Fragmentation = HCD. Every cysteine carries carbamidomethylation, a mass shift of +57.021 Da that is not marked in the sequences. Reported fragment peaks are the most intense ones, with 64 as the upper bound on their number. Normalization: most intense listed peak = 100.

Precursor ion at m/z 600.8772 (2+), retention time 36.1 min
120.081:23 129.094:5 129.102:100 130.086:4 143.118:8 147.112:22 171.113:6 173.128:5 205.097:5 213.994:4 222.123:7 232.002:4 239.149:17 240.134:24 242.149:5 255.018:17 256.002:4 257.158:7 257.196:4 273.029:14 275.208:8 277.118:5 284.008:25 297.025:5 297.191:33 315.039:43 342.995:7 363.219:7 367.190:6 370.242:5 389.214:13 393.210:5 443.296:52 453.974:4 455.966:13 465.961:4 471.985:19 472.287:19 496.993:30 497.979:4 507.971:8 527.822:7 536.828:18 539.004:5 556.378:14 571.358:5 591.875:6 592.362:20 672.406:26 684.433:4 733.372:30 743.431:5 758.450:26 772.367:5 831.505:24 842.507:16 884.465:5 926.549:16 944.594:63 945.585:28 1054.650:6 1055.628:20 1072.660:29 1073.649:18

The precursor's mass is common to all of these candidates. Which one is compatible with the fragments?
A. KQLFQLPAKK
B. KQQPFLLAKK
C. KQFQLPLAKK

Which one? A, KQLFQLPAKK.

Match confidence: 0.99
Peak labels: 120.081 (F immonium), 129.102 (y1-H2O), 130.086 (y1-NH3), 147.112 (y1), 239.149 (b2-H2O), 240.134 (b2-NH3), 242.149 (int QL), 257.158 (b2), 257.196 (y2-H2O), 275.208 (y2), 297.191 (int PAK), 370.242 (b3), 389.214 (int QLF), 443.296 (y4), 527.822 (b9^2), 536.828 (y9^2), 556.378 (y5), 591.875 (parent-H2O^2), 592.362 (parent-NH3^2), 684.433 (y6), 758.450 (b6), 831.505 (y7), 926.549 (b8), 944.594 (y8), 1054.650 (b9), 1055.628 (y9-NH3), 1072.660 (y9)